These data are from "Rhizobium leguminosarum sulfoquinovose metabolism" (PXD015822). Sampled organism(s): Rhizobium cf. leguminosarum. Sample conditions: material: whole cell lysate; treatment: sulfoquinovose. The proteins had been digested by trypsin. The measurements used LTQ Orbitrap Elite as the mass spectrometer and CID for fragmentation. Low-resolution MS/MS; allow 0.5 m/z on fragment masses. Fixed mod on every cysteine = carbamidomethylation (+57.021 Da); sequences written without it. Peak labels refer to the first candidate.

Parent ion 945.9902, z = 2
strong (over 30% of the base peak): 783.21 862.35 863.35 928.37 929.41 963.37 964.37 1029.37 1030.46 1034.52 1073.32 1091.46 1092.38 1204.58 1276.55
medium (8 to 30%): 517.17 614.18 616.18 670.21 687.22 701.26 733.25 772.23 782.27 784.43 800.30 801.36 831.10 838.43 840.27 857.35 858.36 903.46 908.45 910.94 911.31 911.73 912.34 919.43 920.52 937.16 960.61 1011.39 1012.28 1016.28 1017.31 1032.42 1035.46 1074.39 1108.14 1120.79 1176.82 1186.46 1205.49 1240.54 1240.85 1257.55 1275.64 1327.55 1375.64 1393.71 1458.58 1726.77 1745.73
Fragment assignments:
- y7, 862.35
- y8, 963.37
- y9, 1034.52
- y10, 1091.46
- y11, 1204.58
- y12, 1275.64
- b5, 517.17
- b6, 616.18
- b7, 687.22
- b8, 800.30
- b9, 857.35
- b10, 928.37
- b11, 1029.37
- y11-H2O, 1186.46
- y12-H2O, 1257.55
- b7-NH3, 670.21
- b8-H2O, 782.27
- b8-NH3, 783.21
- b9-NH3, 840.27
- b10-NH3, 911.31
- b11-H2O, 1011.39
- b17-H2O or y17-NH3, 1726.77
- prec-H2O²⁺, 937.16
- b8 13C, 801.36
- b9 13C, 858.36
- b10 13C, 929.41
- y8 13C, 964.37
- y9 13C, 1035.46
- y11 13C, 1205.49
Rank 1: FANALVALGATPAEMTWK
Match confidence: fairly high, 90%
Precursor mass error: -2.7 ppm
Intensity explained: 58%
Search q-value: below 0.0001
Measured neutral mass: 1889.966 Da
Order taken from the database: F1-L5, P12-K18